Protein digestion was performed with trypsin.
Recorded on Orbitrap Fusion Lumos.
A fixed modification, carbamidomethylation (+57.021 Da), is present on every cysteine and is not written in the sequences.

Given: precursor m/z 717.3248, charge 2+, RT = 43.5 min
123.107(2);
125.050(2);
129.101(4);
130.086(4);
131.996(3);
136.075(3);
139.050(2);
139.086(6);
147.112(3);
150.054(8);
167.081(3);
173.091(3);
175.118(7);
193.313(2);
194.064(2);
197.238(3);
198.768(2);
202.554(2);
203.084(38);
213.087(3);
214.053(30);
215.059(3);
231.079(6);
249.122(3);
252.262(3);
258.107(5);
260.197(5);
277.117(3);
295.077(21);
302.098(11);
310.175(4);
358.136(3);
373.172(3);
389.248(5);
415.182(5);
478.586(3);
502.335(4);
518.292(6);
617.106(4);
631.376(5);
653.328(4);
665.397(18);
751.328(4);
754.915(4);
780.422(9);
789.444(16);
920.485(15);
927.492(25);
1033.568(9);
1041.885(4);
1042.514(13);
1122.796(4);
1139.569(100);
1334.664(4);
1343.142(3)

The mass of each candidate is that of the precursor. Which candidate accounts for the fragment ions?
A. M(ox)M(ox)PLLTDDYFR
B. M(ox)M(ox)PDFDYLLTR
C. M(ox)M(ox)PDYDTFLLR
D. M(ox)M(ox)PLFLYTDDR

Candidate B: M(ox)M(ox)PDFDYLLTR.

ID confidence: 0.99
Peak identities: 1139.569 -> y9, 927.492 -> y7, 295.077 -> b2, 665.397 -> y5, 1042.514 -> y8, 780.422 -> y6, 175.118 -> y1, 231.079 -> b2-CH4SO, 389.248 -> y3, 502.335 -> y4, 751.328 -> int(PDFDYL), 213.087 -> int(PD), 136.075 -> Y immonium
Probable second peptide in the scan: VDGELMASLGNSIK, 2+, precursor 717.37. Ions: 147.112 -> y1, 260.197 -> y2, 518.292 -> y5, 631.376 -> y6, 789.444 -> y8, 920.485 -> y9, 1033.568 -> y10, 1334.664 -> y13